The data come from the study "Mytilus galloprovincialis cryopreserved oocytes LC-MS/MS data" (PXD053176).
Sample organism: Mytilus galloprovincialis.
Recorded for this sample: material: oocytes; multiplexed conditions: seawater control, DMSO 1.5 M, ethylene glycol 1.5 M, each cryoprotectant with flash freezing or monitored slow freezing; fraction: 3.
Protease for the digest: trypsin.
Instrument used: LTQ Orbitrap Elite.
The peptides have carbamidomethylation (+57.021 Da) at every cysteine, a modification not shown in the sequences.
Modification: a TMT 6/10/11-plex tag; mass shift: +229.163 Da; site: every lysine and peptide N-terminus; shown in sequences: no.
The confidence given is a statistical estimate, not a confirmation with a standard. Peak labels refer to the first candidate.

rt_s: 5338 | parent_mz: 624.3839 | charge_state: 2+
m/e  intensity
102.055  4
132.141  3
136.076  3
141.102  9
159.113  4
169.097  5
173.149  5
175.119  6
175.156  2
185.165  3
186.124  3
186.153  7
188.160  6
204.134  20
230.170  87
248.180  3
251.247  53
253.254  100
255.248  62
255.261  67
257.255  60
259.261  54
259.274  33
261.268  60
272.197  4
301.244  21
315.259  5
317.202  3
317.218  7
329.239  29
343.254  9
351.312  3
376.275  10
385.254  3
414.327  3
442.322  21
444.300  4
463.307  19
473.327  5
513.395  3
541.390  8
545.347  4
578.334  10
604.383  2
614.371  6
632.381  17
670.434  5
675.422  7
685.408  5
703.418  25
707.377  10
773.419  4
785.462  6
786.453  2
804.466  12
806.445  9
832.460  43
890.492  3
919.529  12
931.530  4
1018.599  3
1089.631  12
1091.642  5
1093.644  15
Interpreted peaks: 376.275 = y(1)+ +K, 463.307 = y(2)+ +S, 578.334 = y(3)+ +D, 707.377 = y(4)+ +E, 806.445 = y(5)+ +V, 919.529 = y(6)+ +L, 329.239 = b(1)+ +V, 442.322 = b(2)+ +L, 541.390 = b(3)+ +V, 670.434 = b(4)+ +E, 785.462 = b(5)+ +D, 301.244 = a(1)+, 414.327 = a(2)+, 513.395 = a(3)+, 102.055 = imm E, 230.170 = whole tag
Sequence: VLVEDSK (prob. 95%)
Theoretical neutral mass: 1246.7538 Da
Error: -0.5 ppm
Share of listed intensity explained: 25%
Bonds covered: 6 of 6
Measured neutral mass: 1246.753 Da
Order not fixed by the main ion series: none